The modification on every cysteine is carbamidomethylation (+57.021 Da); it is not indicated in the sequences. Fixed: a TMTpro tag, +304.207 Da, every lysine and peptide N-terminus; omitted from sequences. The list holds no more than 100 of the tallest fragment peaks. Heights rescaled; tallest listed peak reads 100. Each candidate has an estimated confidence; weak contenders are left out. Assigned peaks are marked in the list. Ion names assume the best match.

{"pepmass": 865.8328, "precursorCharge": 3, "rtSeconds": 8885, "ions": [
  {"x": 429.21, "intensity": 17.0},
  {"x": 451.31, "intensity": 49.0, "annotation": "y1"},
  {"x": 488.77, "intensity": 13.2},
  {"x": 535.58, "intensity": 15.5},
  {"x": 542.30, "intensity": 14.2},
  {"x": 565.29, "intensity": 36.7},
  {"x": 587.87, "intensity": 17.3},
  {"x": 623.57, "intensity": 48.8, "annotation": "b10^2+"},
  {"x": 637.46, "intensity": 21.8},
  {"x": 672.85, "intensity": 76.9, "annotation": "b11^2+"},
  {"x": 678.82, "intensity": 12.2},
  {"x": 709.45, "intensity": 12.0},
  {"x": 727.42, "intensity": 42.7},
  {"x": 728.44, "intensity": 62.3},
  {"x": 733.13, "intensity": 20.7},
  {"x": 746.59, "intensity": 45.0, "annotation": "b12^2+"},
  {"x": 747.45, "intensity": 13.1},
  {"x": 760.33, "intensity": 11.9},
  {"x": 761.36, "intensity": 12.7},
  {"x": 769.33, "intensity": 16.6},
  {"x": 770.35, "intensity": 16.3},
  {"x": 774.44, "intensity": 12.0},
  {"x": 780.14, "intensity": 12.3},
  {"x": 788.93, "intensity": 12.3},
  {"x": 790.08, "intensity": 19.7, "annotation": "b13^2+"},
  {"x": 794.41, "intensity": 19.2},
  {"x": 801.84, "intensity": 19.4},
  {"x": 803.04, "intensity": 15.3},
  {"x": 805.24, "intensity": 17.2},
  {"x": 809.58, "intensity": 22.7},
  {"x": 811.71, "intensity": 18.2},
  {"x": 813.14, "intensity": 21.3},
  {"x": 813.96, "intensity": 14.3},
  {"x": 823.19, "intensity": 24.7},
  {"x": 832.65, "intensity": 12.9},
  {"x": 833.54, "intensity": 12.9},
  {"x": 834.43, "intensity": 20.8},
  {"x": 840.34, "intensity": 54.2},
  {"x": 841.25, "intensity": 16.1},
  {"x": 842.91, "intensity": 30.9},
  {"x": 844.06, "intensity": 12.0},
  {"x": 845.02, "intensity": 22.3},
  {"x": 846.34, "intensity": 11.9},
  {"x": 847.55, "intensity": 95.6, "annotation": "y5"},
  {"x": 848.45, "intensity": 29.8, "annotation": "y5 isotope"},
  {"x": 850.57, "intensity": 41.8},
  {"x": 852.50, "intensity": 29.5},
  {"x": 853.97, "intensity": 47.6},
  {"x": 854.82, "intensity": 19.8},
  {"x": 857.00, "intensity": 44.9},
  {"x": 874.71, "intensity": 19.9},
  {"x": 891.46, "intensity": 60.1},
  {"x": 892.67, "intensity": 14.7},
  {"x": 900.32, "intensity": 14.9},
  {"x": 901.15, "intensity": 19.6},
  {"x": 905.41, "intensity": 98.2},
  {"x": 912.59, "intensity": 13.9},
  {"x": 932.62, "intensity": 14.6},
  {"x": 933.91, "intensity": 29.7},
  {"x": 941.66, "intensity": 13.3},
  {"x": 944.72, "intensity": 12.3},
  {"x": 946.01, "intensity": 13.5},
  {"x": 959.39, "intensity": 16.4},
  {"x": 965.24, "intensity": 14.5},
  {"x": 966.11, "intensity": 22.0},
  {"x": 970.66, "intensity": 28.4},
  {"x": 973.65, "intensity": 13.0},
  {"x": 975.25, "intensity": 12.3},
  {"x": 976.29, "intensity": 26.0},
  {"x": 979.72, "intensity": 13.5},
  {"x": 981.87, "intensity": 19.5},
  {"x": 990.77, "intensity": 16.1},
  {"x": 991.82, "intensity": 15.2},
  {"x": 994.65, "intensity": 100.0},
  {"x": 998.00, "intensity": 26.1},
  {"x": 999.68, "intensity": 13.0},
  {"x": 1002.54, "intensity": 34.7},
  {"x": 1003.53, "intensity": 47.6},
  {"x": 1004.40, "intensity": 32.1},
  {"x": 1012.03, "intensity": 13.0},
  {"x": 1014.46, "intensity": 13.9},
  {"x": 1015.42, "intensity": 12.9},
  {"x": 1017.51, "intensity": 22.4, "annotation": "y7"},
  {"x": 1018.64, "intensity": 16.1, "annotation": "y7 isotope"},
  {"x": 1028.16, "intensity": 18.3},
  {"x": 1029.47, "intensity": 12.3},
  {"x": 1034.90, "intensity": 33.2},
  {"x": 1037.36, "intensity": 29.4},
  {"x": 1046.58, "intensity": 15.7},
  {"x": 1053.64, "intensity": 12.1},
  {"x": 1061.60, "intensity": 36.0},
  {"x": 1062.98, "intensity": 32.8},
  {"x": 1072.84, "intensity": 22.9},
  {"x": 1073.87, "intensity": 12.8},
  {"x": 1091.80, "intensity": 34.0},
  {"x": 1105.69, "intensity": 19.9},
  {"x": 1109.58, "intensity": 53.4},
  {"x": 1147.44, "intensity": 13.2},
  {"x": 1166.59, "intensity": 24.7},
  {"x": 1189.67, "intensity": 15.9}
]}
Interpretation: ALDSDAVVVAVFSGLPAVEK (probable)
PTMs: only the fixed ones; Monoisotopic mass: 2594.4816 Da; Cleavages seen: 6 of 19; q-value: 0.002; Organism: Homo sapiens; Observed mass: 2594.477 Da; Order not fixed by the main ion series: A1-A10, G14-L15, P16-E19

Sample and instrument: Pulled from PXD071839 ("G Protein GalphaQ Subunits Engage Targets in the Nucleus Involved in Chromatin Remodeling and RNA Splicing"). The biological source of the sample is Homo sapiens. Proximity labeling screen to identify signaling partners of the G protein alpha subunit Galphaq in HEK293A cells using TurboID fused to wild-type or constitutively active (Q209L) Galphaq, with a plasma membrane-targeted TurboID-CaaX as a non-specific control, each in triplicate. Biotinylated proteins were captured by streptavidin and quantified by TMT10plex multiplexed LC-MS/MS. Recorded for this sample: strain: HEK293A; material: cells; extract: streptavidin pulldown of biotinylated proteins; multiplexed conditions: Galphaq(Q209L)-TurboID, Galphaq(wild type)-TurboID, TurboID-CaaX control. Digestion was done with trypsin. Fragmentation: CID; instrument: Orbitrap Fusion. Expect fragment mass errors of up to 0.5 m/z.